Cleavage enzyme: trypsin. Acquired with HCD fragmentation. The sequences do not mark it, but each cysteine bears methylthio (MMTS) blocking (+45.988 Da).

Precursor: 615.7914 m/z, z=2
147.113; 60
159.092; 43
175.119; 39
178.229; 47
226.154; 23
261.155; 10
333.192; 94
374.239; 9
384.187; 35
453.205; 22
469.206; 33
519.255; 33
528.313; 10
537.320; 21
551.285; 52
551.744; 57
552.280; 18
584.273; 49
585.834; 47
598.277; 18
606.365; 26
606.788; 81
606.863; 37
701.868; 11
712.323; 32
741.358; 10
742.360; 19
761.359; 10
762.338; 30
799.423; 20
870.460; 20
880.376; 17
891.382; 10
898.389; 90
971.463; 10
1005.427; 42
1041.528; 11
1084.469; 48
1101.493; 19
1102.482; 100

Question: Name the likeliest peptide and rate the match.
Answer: KPNEGADGQ[Deamidated]WK (confidence 0.98)

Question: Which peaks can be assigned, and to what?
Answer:
147.113,y1
159.092,W immonium
226.154,b2
333.192,y2
469.206,internal-PNEGA
519.255,y4
551.744,y10^2
606.788,prec-H2O^2
712.323,b7
762.338,y7
880.376,b9-H2O
891.382,y8
898.389,b9
1005.427,y9
1084.469,b10
1102.482,y10

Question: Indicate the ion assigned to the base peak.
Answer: The signal at m/z 1102.482 is annotated y10: the last 10 residues (PNEGADGQWK), charge 1+.

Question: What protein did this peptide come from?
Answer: SERPINE1 mRNA-binding protein 1 (Serbp1, Q9CY58), residues 309 to 319.